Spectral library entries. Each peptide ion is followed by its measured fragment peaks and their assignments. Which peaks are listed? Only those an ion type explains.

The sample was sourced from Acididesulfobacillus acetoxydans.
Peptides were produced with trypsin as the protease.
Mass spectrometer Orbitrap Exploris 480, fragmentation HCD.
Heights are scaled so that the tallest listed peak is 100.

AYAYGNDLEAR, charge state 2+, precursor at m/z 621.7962
(136.076, 67%) [Y immonium]  (175.120, 7%) [y1]  (207.114, 100%) [a2]
(229.121, 6%) [int(DL)]  (235.109, 75%) [b2]  (246.157, 14%) [y2]
(306.147, 33%) [b3]  (314.173, 6%) [int(LEA)]  (375.201, 7%) [y3]
(469.223, 5%) [y8²⁺]  (471.254, 8%) [y4-NH3]  (488.285, 17%) [y4]
(603.313, 10%) [y5]  (717.356, 17%) [y6]  (757.357, 5%) [y7-NH3]
(774.379, 98%) [y7]  (937.442, 81%) [y8]  (1008.480, 85%) [y9]
Reliability: 99%

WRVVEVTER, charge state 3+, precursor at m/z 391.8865
(102.056, 36%) [E immonium]  (112.087, 12%) [R-NH3 immonium]  (158.093, 13%) [y1-NH3]
(175.119, 93%) [y1]  (304.163, 17%) [y2]  (327.175, 12%) [b5-NH3²⁺]
(343.186, 13%) [b2]  (386.213, 17%) [precursor-NH3³⁺]  (405.213, 100%) [y3]
(414.268, 12%) [a3]  (442.260, 37%) [b3]  (485.283, 20%) [y8-H2O²⁺]
(485.775, 16%) [y8-NH3²⁺]  (494.289, 22%) [y8²⁺]  (504.283, 85%) [y4]
(541.328, 46%) [b4]  (633.324, 21%) [y5]  (642.375, 25%) [a5]
(670.373, 71%) [b5]
Reliability: 99%

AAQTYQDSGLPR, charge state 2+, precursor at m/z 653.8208
(101.072, 69%) [Q immonium]  (115.087, 26%) [a2]  (136.077, 21%) [Y immonium]
(143.082, 26%) [b2]  (175.119, 26%) [y1]  (271.142, 22%) [b3]
(272.174, 40%) [y2]  (354.179, 11%) [b4-H2O]  (372.191, 13%) [b4]
(529.313, 56%) [y5]  (573.787, 39%) [y10-H2O²⁺]  (644.342, 45%) [y6]
(755.379, 15%) [y7-NH3]  (772.400, 88%) [y7]  (935.464, 99%) [y8]
(1036.512, 100%) [y9]  (1164.576, 11%) [y10]
Reliability: 90%

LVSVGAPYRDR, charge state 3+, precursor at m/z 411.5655
(112.088, 4%) [R-NH3 immonium]  (175.120, 26%) [y1]  (185.166, 31%) [a2]
(213.162, 8%) [b2]  (244.130, 6%) [int(SVG)]  (353.690, 3%) [y5²⁺]
(417.716, 14%) [y7²⁺]  (467.252, 6%) [y8²⁺]  (501.759, 3%) [y9-H2O²⁺]
(510.768, 100%) [y9²⁺]  (560.303, 13%) [y10²⁺]  (560.803, 14%) [y10²⁺ 13C]
(592.292, 4%) [y4-NH3]  (689.345, 7%) [y5-NH3]  (706.361, 5%) [y5]
(817.405, 8%) [y7-NH3]
Reliability: 99%

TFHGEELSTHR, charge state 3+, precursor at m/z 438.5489
(102.056, 11%) [E immonium]  (110.072, 53%) [H immonium]  (120.082, 8%) [F immonium]
(156.594, 6%) [y2²⁺]  (175.120, 32%) [y1]  (187.073, 7%) [int(GE)]
(195.089, 8%) [int(HG)]  (207.119, 9%) [y3²⁺]  (221.130, 46%) [a2]
(250.633, 15%) [y4²⁺]  (285.137, 7%) [int(FH)]  (307.176, 5%) [y5²⁺]
(312.180, 22%) [y2]  (324.134, 6%) [int(HGE)]  (355.843, 19%) [y9³⁺]
(386.186, 14%) [b3]  (413.229, 39%) [y3]  (453.175, 23%) [int(HGEE)]
(464.731, 8%) [y8²⁺]  (465.235, 8%) [y8²⁺ 13C]  (482.251, 7%) [y4-H2O]
(500.260, 100%) [y4]  (524.255, 6%) [y9-H2O²⁺]  (524.754, 8%) [y9-H2O²⁺ 13C]
(533.260, 41%) [y9²⁺]  (572.250, 14%) [b5]  (613.345, 16%) [y5]
(683.285, 6%) [b6-H2O]  (701.294, 45%) [b6]  (814.375, 7%) [b7]
(871.437, 6%) [y7]  (928.451, 19%) [y8]
Reliability: 99%